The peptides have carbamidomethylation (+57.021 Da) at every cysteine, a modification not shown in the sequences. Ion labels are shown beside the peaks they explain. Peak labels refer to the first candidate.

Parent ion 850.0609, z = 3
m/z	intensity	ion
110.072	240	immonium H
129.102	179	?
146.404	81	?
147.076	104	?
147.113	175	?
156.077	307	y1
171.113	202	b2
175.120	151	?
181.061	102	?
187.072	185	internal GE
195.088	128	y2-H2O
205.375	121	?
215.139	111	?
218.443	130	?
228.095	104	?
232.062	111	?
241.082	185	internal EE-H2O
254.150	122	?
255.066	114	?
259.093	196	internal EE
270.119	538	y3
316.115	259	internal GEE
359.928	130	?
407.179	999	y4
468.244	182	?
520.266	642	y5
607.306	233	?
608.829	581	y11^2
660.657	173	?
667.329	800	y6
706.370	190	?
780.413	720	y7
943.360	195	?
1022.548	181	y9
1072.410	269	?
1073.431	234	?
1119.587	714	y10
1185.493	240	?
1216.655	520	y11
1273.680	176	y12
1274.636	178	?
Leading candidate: IGEEQSAEDAEDGPPELLFIHGGH selected as M+1, 90%
PTMs: none | Formula: C110H163N29O41 | Calculated monoisotopic mass: 2546.1561 Da | Explained intensity: 68% | Cleavages seen: 11 of 23 | Taxon: Homo sapiens | Stretches of unproven order: I1-G2, E3-D12, E16-L17

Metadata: The analysed material came from Homo sapiens. The experiment used HCD for fragmentation.